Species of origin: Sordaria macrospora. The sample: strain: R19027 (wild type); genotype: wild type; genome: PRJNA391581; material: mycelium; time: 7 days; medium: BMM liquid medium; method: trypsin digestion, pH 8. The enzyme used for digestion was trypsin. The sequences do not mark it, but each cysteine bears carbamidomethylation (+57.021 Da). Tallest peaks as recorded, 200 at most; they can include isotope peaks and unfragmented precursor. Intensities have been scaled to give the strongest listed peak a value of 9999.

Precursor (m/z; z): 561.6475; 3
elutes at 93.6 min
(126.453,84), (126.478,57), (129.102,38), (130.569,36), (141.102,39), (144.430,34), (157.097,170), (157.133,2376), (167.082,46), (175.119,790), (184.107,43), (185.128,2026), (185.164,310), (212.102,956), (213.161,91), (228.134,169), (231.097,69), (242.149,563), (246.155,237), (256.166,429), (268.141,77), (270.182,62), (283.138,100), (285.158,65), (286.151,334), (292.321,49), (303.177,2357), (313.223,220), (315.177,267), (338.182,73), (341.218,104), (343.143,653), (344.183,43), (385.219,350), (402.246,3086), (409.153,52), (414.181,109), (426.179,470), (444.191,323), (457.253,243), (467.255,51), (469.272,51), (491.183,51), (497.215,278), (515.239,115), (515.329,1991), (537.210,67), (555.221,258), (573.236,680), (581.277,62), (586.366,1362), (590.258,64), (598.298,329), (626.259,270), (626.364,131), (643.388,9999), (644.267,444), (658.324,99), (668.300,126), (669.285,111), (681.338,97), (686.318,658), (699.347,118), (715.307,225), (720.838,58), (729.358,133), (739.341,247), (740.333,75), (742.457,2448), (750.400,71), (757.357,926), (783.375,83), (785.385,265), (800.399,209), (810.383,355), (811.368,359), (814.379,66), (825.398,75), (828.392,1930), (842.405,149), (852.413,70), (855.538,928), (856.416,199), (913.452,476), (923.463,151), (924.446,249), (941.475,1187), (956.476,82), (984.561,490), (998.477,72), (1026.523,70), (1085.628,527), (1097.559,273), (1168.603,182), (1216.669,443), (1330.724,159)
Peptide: AIAPNMTELVGALVGAR (0.99)
Modifications: none
Elemental formula: C73H127N21O22S
Theoretical neutral mass: 1681.9185 Da
Precursor error: +1.3 ppm
Matched intensity: 84%
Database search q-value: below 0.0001
Taxon: Sordaria macrospora
Precursor neutral mass: 1681.921 Da
Order not shown by the fragments: A1-I2
Annotation: 129.102 internal VG-CO, 157.097 internal VG, 157.133 a2, 175.119 y1, 184.107 internal PN-CO, 185.128 b2, 185.164 internal LV-CO, 212.102 internal PN, 213.161 internal LV, 228.134 internal VGA, 231.097 internal TE, 242.149 internal GAL, 246.155 y2, 256.166 b3, 270.182 internal LVG, 283.138 internal APN, 286.151 y3-NH3, 303.177 y3, 341.218 internal LVGA, 343.143 internal PNM, 344.183 internal TEL, 385.219 y4-NH3, 402.246 y4, 414.181 internal APNM, 444.191 internal PNMT, 515.329 y5, 573.236 internal PNMTE, 581.277 b6-NH3, 586.366 y6, 598.298 b6, 626.364 y7-NH3, 643.388 y7, 681.338 b7-H2O, 686.318 internal PNMTEL, 699.347 b7, 742.457 y8, 800.399 a8, 810.383 b8-H2O, 811.368 b8-NH3, 828.392 b8, 855.538 y9, 923.463 b9-H2O, 924.446 b9-NH3, 941.475 b9, 1085.628 y11, 1097.559 b11, 1168.603 b12, 1216.669 y12, 1330.724 y13